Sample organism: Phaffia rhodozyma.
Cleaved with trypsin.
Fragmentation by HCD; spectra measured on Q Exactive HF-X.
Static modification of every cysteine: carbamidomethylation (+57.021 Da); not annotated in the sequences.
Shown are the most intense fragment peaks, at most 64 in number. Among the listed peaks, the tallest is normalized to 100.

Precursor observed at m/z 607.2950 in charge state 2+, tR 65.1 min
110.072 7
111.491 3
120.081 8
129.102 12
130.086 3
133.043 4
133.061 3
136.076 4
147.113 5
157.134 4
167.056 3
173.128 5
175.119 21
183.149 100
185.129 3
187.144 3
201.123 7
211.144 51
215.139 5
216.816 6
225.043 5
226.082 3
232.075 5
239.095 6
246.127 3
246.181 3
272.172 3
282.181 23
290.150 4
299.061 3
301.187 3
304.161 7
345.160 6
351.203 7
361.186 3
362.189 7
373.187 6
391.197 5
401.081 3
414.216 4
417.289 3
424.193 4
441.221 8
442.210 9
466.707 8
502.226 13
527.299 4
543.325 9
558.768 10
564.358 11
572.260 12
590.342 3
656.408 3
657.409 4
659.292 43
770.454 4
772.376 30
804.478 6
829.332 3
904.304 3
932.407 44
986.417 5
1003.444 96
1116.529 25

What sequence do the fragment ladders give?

Precursor m/z 607.2950 at 2+ works out to 1212.575 Da neutral mass.

With water plus a proton (19.018) as the starting point, the y ladder from the C-terminus reads:
y1 175.119: +156.101 = R
y2 304.161: +129.042 = E
y3 441.221: +137.060 = H
y4 572.260: +131.039 = M
y5 659.292: +87.032 = S
y6 772.376: +113.084 = L/I
y7 932.407: +160.031 = C(+57.02)
y8 1003.444: +71.037 = A
y9 1116.529: +113.085 = L/I
Going from the last y ion to the whole peptide (MH+): 97.05 = P

The b ladder begins at 1.007 (a proton) and is read from the N-terminus:
b2 211.144: +210.137 = a gap consistent with L/I + P
b3 282.181: +71.037 = A
b4 442.210: +160.029 = C(+57.02)

The sequence assigned to this spectrum is PLACLSMHER, and its computed mass is 1212.574 Da. These steps cannot tell L from I.

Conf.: very high, 99%
What each peak is:
| m/z | ion |
|---|---|
| 183.149 | a2+ |
| 1003.444 | y8+ |
| 211.144 | b2+ |
| 932.407 | y7+ |
| 659.292 | y5+ |
| 772.376 | y6+ |
| 1116.529 | y9+ |
| 282.181 | b3+ |
| 175.119 | y1+ |
| 502.226 | y8++ |
| 572.260 | y4+ |
| 558.768 | y9++ |
| 442.210 | b4+ |
| 466.707 | y7++ |
| 441.221 | y3+ |
| 110.072 | imm H |
| 201.123 | internal LS |
| 304.161 | y2+ |
| 345.160 | internal LAC |
| 232.075 | internal AC |
| 173.128 | internal LS-CO |
| 986.417 | y8-NH3+ |
| 157.134 | internal LA-CO |
| 133.043 | imm C(cam) |
| 414.216 | a4+ |
| 185.129 | internal LA |